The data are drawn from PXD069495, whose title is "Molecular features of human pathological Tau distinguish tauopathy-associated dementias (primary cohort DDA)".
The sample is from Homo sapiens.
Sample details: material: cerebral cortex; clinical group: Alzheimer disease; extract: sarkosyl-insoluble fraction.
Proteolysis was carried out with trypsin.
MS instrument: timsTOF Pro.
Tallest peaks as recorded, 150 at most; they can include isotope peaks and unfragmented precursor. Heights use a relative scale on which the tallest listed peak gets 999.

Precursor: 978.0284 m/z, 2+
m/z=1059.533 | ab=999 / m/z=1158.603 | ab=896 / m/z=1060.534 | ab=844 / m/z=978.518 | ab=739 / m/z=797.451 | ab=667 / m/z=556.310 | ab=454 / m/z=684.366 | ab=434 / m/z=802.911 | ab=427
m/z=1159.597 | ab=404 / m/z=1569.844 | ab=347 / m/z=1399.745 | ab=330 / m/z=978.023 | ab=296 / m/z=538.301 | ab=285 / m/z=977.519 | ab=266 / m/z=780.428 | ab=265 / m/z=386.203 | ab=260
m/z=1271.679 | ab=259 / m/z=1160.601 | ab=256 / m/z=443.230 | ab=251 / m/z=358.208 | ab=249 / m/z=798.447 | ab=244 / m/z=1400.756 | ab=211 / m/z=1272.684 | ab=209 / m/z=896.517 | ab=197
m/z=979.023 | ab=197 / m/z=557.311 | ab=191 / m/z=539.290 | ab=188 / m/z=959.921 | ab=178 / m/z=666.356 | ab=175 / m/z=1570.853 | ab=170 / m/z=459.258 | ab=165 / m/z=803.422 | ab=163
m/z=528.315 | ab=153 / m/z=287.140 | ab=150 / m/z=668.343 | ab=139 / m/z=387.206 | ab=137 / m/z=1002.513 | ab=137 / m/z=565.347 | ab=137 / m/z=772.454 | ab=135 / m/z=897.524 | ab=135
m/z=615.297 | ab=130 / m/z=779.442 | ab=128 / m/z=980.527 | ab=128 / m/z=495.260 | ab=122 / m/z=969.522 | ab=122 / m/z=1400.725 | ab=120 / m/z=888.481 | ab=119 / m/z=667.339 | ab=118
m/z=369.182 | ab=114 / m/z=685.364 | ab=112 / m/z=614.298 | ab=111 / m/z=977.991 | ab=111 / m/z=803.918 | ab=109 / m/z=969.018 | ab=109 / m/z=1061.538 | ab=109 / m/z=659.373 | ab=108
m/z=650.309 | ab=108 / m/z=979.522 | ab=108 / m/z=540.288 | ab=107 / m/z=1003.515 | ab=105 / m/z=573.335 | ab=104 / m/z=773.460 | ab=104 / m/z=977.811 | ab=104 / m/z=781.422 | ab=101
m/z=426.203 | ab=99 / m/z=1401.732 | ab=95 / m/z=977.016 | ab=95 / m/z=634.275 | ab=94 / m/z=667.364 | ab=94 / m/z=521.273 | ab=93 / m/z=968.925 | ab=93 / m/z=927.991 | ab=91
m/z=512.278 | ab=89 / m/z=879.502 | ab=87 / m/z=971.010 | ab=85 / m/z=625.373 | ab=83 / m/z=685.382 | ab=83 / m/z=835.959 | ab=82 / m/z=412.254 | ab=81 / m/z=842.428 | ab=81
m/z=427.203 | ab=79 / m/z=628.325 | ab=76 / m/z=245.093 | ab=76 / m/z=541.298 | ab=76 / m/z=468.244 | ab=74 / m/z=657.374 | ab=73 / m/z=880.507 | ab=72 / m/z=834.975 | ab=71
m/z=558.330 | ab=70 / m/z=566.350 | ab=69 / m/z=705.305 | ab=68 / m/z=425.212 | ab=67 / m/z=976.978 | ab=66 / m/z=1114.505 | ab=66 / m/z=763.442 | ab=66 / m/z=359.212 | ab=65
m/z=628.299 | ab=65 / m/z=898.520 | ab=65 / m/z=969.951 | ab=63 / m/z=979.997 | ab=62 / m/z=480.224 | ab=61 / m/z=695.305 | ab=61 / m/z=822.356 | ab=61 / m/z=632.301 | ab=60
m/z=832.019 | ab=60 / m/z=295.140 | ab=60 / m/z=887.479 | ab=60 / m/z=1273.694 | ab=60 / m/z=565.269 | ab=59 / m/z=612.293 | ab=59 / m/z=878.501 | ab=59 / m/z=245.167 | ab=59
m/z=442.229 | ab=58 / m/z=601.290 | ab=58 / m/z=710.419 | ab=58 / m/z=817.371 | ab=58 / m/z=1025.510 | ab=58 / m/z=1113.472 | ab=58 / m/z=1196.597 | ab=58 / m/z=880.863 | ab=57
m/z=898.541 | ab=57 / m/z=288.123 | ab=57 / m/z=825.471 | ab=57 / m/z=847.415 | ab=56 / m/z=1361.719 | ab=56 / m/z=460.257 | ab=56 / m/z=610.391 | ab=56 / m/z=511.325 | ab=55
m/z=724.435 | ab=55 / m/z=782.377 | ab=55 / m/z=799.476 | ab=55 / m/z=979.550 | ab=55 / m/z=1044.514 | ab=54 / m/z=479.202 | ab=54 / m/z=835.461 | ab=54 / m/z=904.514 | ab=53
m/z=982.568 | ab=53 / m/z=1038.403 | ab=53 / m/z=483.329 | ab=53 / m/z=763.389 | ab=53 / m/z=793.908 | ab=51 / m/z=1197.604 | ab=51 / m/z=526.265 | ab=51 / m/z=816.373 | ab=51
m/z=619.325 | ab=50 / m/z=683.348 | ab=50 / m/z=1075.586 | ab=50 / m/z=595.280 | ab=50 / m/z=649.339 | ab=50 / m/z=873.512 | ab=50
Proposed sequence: TANVGIQIVGDDLTVTNPK, probability 99%
Calculated monoisotopic mass: 1954.0371 Da | Error: +2.6 ppm | Matched intensity: 60% | Source protein: Gamma-enolase (ENO2, P09104) | Measured neutral mass: 1954.042 Da | Specificity: one end was not made by the enzyme
Ion assignments:
287.14: b3
358.21: y3
359.21: y3 M+1
369.18: b4-17
386.20: b4
387.21: b4 M+1
412.25: int GIQI
425.21: b5-18
426.20: b5-17
442.23: y4-17
443.23: b5
459.26: y4
460.26: y4 M+1
521.27: y10-18^2
528.32: a6
538.30: b6-18
539.29: b6-17
541.30: y5-17
556.31: b6
557.31: b6 M+1
558.33: y5
659.37: y6
666.36: b7-18
667.34: b7-17
667.36: b7-18 M+1
684.37: b7
685.36: b7 M+1
772.45: y7
773.46: y7 M+1
779.44: b8-18
780.43: b8-17
797.45: b8
798.45: b8 M+1
834.98: y16^2
878.50: b9-18
879.50: b9-17
880.51: b9-17 M+1
887.48: y8
896.52: b9
897.52: b9 M+1
898.52: b9 M+2
969.02: p-18^2
969.52: p-18^2 M+1
978.02: p^2
1002.51: y9
1003.52: y9 M+1
1059.53: y10
1060.53: y10 M+1
1061.54: y10 M+2
1158.60: y11
1159.60: y11 M+1
1160.60: y11 M+2
1271.68: y12
1272.68: y12 M+1
1273.69: y12 M+2
1399.75: y13
1400.76: y13 M+1
1569.84: y15
1570.85: y15 M+1